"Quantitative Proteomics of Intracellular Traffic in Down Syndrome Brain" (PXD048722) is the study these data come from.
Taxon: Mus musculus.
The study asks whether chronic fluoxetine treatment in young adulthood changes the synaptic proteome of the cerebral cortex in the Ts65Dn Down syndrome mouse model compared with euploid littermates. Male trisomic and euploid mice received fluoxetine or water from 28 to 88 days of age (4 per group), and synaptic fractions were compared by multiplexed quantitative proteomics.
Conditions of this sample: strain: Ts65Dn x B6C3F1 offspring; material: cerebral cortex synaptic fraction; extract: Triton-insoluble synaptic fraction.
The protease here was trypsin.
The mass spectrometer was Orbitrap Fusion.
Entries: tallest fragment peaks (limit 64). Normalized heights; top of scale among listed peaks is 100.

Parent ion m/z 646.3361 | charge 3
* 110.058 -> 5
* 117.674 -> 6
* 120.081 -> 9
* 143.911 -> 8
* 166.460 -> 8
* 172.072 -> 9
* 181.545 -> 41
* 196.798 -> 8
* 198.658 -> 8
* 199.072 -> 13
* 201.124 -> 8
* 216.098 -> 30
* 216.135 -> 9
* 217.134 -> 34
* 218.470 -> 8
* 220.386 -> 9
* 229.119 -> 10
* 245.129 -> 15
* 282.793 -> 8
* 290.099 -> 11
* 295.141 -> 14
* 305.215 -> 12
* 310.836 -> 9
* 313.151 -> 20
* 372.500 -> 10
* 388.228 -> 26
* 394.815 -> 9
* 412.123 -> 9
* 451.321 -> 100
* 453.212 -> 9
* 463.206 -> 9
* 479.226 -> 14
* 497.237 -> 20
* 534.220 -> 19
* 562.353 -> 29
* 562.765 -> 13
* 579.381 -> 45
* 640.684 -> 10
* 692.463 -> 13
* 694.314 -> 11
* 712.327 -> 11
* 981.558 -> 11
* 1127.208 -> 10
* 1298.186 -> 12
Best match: TNPSPTNPFSSDLQK[TMTpro]
Certainty: very high, 99%
Modifications: a TMTpro tag on K15
Molecular formula: C78[13C]7H134N20[15N]2O29
Calculated mass: 1935.9863 Da
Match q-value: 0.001
Species: Mus musculus
Observed mass: 1935.986 Da
Labelled peaks:
120.081: imm. F
199.072: b2-NH3
201.124: DL-CO internal
216.098: b2
217.134: PF-CO internal
229.119: DL internal
245.129: PF internal
290.099: SSD internal
295.141: b3-H2O
305.215: intact tag
313.151: b3
451.321: y1
479.226: b5-H2O
497.237: b5
534.220: PFSSD internal
562.353: y2-NH3
579.381: y2
692.463: y3
694.314: b7-H2O
712.327: b7
981.558: y6